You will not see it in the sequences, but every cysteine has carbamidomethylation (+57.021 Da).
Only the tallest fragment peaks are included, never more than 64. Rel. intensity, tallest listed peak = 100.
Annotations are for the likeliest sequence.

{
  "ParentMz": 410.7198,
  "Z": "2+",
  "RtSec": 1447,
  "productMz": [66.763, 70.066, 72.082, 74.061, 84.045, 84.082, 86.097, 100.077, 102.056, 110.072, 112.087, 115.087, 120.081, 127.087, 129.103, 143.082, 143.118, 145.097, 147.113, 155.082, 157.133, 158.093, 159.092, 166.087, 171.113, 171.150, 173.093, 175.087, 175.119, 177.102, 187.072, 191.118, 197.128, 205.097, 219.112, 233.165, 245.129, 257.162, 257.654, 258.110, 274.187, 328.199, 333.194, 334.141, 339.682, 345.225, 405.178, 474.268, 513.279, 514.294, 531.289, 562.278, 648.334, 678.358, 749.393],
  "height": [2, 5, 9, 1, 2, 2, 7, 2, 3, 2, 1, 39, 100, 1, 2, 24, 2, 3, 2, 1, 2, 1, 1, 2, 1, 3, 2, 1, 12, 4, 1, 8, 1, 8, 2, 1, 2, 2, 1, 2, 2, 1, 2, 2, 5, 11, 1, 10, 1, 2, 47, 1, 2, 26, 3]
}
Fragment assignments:
72.082	V immonium
84.045	E-18 immonium
102.056	E immonium
112.087	R-17 immonium
115.087	a2
120.081	F immonium
143.082	b2
143.118	internal AV-28
158.093	y1-17
171.113	internal AV
175.119	y1
177.102	internal FG-28
187.072	internal GE
191.118	internal AF-28
205.097	internal FG
219.112	internal AF
257.162	y2-17
258.110	internal GEA
274.187	y2
328.199	y3-17
334.141	internal FGE
339.682	y6^2
345.225	y3
405.178	internal AFGE
474.268	y4
513.279	y5-18
531.289	y5
678.358	y6
749.393	y7
Possible peptides: {"AAFGEAVR": 0.99}
PTMs: none; Elemental formula: C36H57N11O11; Monoisotopic mass: 819.4239 Da; Backbone bonds with an ion: 7 of 7; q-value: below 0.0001; From protein: DSBA oxidoreductase (Pden_1819, A1B322); Location: 31-38

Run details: The sample was sourced from Paracoccus denitrificans PD1222. Peptides were generated by digestion with trypsin. Run on Q Exactive.